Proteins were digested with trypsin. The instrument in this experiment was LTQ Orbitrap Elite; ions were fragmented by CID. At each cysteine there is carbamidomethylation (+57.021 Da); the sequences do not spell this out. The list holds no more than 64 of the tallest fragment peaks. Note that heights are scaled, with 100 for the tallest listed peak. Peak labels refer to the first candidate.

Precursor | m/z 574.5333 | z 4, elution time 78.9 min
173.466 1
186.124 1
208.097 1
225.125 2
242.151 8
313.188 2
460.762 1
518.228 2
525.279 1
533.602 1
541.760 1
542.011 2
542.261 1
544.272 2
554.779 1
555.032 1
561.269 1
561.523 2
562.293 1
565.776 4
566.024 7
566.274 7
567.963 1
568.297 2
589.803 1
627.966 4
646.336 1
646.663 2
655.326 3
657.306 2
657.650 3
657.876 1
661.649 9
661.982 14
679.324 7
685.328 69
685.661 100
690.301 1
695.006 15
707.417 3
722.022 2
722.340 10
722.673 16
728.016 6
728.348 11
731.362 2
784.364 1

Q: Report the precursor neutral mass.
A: Using (m/z − 1.00728) × 4, the mass is 2294.104 Da.

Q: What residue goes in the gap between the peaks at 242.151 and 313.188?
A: Observed difference: 71.037. Matching residue: alanine (A). Residue mass: 71.037.

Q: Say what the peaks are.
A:
460.762,y7 2+
525.279,y8 2+ +E
589.803,y9 2+ +E
655.326,y10 2+ +M
784.364,y12 2+ +EE
627.966,y15 3+ +GEK
661.649,y16 3+ +T
685.328,y17 3+ +A
728.016,y18 3+ +Q
242.151,b2 +LQ
313.188,b3 +A
225.125,b2-NH3
518.228,internal KEEM
661.982,y16 3+ isotope
685.661,y17 3+ isotope
728.348,y18 3+ isotope

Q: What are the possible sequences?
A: LQATGEKEEMEELQAYNRR
Estimated probability: 99%

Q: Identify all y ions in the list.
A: y7, y8, y9, y10, y12, y15, y16, y17 and y18.